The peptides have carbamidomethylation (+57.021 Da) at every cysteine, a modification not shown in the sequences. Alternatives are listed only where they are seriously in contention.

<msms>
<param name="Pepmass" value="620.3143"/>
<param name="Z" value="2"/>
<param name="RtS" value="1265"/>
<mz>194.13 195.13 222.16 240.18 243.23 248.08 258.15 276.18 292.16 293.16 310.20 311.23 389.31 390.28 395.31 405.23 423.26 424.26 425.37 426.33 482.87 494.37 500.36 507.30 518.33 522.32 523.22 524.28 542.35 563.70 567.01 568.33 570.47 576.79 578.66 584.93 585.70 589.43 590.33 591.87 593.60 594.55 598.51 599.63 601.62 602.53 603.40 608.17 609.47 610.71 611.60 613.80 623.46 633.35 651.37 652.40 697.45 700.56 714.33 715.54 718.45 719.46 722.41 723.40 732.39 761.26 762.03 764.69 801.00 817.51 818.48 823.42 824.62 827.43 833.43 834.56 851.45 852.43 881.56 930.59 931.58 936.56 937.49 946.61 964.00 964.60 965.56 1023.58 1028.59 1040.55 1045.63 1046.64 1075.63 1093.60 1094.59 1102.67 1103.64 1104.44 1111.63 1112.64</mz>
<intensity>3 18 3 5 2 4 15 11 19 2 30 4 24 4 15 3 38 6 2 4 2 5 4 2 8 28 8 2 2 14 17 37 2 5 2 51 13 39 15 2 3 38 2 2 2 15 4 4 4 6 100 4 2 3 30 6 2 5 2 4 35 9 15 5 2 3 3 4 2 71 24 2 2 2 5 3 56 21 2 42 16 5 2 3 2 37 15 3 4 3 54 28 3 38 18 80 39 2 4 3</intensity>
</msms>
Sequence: HGDIVEAEIEK (99%)
PTMs: none | Elemental formula: C53H86N14O20 | Monoisotopic mass: 1238.6143 Da | Precursor mass error: -0.2 ppm | Matched intensity: 77% | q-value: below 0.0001 | Taxon: Eubacterium limosum | Neutral mass: 1238.614 Da | Order not shown by the fragments: none
Ion assignments:
| m/z | ion |
|---|---|
| 195.13 | b2 |
| 258.15 | y2-H2O |
| 276.18 | y2 |
| 292.16 | b3-H2O |
| 310.20 | b3 |
| 389.31 | y3 |
| 390.28 | y3 isotope |
| 395.31 | a4 |
| 405.23 | b4-H2O |
| 423.26 | b4 |
| 424.26 | b4 isotope |
| 494.37 | a5 |
| 500.36 | y4-H2O |
| 518.33 | y4 |
| 522.32 | b5 |
| 523.22 | b5 isotope |
| 589.43 | y5 |
| 590.33 | y5 isotope |
| 611.60 | parent-H2O(2+) |
| 633.35 | b6-H2O |
| 651.37 | b6 |
| 652.40 | b6 isotope |
| 718.45 | y6 |
| 719.46 | y6 isotope |
| 722.41 | b7 |
| 723.40 | b7 isotope |
| 817.51 | y7 |
| 818.48 | y7 isotope |
| 833.43 | b8-H2O |
| 834.56 | b8-H2O isotope |
| 851.45 | b8 |
| 852.43 | b8 isotope |
| 930.59 | y8 |
| 931.58 | y8 isotope |
| 936.56 | a9 |
| 946.61 | b9-H2O |
| 964.60 | b9 |
| 965.56 | b9 isotope |
| 1028.59 | y9-NH3 |
| 1045.63 | y9 |
| 1046.64 | y9 isotope |
| 1075.63 | b10-H2O |
| 1093.60 | b10 |
| 1094.59 | b10 isotope |
| 1102.67 | y10 |
| 1103.64 | y10 isotope |

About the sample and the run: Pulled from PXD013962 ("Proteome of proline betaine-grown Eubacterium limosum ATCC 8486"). The sample originates from Eubacterium limosum. Experimental condition: strain: ATCC 8486; material: cells; medium: defined medium with 50 mM proline betaine; treatment: growth substrate proline betaine. Proteins were subjected to digestion with trypsin. Run on Orbitrap Fusion. Expect fragment mass errors of up to 0.5 m/z.